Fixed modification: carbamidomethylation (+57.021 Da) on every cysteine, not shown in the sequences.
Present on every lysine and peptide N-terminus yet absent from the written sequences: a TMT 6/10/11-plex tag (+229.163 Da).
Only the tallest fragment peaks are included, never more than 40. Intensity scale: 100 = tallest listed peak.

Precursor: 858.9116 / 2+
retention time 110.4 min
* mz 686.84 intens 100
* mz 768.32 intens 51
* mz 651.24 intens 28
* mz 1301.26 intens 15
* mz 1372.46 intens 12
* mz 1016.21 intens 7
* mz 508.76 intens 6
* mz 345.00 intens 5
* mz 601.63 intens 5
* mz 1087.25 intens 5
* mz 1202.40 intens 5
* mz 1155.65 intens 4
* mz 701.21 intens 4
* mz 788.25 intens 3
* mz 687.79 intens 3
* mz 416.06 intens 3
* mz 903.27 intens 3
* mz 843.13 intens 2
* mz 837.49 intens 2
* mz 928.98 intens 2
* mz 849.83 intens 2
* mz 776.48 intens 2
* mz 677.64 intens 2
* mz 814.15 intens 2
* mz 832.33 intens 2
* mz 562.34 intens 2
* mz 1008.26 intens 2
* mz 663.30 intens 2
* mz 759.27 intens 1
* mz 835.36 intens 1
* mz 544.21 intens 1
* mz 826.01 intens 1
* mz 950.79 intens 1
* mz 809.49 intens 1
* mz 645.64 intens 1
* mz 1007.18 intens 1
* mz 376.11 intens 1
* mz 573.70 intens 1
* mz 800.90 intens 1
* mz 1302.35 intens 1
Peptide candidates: {"TQDDVDIADVAYY": "confident, 99%"}
Mods: only the fixed ones; Formula: C73[13C]4H114N15[15N]O28; Precursor error: -0.4 ppm; Share of listed intensity explained: 21%; Bond coverage: 7 of 12; Cleavage: one end was not made by the enzyme; Residues whose order the peaks leave open: T1-V5
Ions assigned: 1301.26 (b10) | 1372.46 (b11) | 1016.21 (b7) | 345.00 (y2) | 1087.25 (b8) | 1202.40 (b9) | 701.21 (y6) | 788.25 (b5) | 416.06 (y3) | 903.27 (b6) | 1302.35 (b10 13C)

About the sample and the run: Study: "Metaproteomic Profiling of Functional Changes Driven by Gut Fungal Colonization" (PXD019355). The biological source of the sample is Mus musculus. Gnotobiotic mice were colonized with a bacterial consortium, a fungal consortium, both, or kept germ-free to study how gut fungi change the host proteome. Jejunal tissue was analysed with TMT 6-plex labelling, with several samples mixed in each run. Jejunal tissue lysed by bead-beating, trypsin digested, TMT 6-plex labelled, C18 nanoLC 120 min gradient, Orbitrap Fusion Lumos with MS2 and MS3 (SPS) acquisition. Sample conditions: material: jejunal tissue. The protease used was trypsin. Instrument: Orbitrap Fusion Lumos (fragmentation by CID). Fragment m/z values are accurate only to about 0.5.